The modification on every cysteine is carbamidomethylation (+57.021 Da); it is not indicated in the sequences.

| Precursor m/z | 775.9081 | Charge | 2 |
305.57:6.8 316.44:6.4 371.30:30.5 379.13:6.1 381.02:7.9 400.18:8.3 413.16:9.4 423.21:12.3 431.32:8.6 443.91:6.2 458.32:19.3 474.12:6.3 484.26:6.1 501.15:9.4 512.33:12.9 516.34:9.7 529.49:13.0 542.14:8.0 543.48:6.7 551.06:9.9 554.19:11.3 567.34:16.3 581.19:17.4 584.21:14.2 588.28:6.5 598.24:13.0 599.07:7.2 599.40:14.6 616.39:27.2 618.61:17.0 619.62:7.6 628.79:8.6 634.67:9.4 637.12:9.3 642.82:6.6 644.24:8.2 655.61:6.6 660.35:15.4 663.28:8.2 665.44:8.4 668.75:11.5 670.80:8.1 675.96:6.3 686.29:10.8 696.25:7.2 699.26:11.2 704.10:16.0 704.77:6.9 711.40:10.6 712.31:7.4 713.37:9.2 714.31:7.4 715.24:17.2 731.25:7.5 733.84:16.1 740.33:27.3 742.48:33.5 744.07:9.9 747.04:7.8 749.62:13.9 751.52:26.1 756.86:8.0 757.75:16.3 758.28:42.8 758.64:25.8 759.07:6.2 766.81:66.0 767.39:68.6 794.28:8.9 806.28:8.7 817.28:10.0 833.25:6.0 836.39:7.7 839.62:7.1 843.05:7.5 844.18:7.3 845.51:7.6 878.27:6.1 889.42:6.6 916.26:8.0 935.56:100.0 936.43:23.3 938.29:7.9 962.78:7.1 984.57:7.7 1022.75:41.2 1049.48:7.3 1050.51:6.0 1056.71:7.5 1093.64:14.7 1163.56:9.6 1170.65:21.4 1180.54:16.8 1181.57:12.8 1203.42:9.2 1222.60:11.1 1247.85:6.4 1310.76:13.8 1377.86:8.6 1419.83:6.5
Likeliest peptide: QLSEASPSPSPVPVR (99%)
Mods: none
Calculated monoisotopic mass: 1549.8100 Da
Error: -5.4 ppm
Intensity explained: 36%
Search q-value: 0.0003
From protein: Protein ENHANCED DISEASE RESISTANCE 2 C-terminal domain-containing protein (AB1Y20_018354, A0AB34JP03)
Species: Prymnesium parvum
Order not shown by the fragments: Q1-L2, P9-S10, P11-V12, P13-R15
Fragment annotation:
371.30	y3
458.32	b4
512.33	b5-NH3
567.34	y5
588.28	a6
598.24	b6-H2O
599.40	b6-NH3
616.39	b6
655.61	y13++
713.37	b7
751.52	y7
767.39	parent-H2O++
935.56	y9
936.43	y9 13C
984.57	b10
1022.75	y10
1093.64	y11
1163.56	b12-NH3
1180.54	b12
1181.57	b12 13C
1222.60	y12

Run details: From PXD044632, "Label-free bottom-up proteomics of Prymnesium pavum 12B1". organism=Prymnesium parvum. Recorded for this sample: strain: 12B1; material: lyophilized cell pellet; extract: tryptic peptides (urea/SDS lysate). Proteolysis: trypsin. Note that the data were acquired on Orbitrap Fusion with CID fragmentation. Expect fragment mass errors of up to 0.5 m/z.